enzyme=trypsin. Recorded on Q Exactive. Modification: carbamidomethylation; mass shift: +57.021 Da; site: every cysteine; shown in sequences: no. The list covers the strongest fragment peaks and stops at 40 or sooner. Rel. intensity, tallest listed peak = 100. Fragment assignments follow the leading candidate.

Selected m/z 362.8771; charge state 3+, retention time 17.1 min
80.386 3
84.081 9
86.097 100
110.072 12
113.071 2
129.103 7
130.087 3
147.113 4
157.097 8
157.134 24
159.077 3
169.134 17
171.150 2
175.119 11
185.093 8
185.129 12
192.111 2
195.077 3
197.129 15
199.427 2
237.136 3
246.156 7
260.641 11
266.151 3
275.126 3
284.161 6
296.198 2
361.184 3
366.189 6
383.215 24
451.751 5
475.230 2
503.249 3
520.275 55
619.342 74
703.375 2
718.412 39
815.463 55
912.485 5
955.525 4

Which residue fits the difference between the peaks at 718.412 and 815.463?
A residue mass of 97.053, that of proline (P), matches the observed gap of 97.051.

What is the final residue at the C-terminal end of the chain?
That is arginine (R).

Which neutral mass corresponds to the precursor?
That works out to 1085.609 Da: (m/z − 1.00728) × 3.

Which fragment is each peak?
[(175.119, "y1"), (246.156, "y2"), (383.215, "y3"), (192.111, "y3(2+)"), (520.275, "y4"), (260.641, "y4(2+)"), (619.342, "y5"), (718.412, "y6"), (815.463, "y7"), (451.751, "y8(2+)"), (185.129, "b2"), (366.189, "y3-17"), (503.249, "y4-17"), (955.525, "y9-18"), (157.134, "a2"), (157.097, "SP-28 internal"), (159.077, "AS internal"), (169.134, "PV-28 internal"), (185.093, "SP internal"), (197.129, "PV internal"), (237.136, "VH internal"), (266.151, "SPV-18 internal"), (275.126, "HH internal"), (284.161, "SPV internal"), (296.198, "PVV internal"), (86.097, "L/I immonium"), (110.072, "H immonium")]

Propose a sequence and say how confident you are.
LASPVVHHAR (prob. 99%)

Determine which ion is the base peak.
At m/z 86.097: L/I immonium, corresponding to the immonium ion of leucine or isoleucine.